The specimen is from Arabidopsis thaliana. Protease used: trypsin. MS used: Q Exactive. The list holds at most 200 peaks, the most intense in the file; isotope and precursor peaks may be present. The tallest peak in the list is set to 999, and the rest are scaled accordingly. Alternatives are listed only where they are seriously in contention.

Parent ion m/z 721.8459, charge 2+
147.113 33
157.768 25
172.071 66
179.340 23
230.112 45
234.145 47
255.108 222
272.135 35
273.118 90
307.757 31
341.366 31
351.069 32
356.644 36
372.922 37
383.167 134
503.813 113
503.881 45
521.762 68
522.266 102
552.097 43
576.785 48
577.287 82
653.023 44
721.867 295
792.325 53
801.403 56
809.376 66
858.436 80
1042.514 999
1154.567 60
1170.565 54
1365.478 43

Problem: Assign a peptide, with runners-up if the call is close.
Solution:
- NGTQPSGPENQVSK, probability 99%

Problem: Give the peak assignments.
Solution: y10 1042.514, b3-H2O 255.108, b4-H2O 383.167, b3 273.118, y11-NH3++ 577.287, y8 858.436, y10++ 521.762, b2 172.071, y7 801.403, y11 1170.565, y11-H2O++ 576.785, y2 234.145, int(TQ) 230.112, y1 147.113

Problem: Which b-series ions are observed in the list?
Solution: b2 and b3.

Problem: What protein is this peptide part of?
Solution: TPR5 (At1g56440, A0A178WG02), residues 310 to 323 (other genes whose proteins hold it: 3).

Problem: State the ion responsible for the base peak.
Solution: mz=1042.514; ion=y10; description=the last 10 residues (PSGPENQVSK), charge 1+